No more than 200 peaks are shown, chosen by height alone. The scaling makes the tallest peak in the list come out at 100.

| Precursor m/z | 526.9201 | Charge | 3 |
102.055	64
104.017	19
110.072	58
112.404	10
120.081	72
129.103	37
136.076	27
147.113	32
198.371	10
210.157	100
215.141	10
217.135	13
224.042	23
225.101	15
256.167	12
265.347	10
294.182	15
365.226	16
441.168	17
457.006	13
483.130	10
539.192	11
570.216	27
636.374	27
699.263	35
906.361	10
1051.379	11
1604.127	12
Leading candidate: none found
Precursor neutral mass: 1577.738 Da

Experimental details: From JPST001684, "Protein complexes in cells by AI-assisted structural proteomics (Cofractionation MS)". Material from Bacillus subtilis subsp. subtilis str. 168 was analysed. Sample conditions: strain: 168. Protease for the digest: trypsin. These spectra were measured on Q Exactive.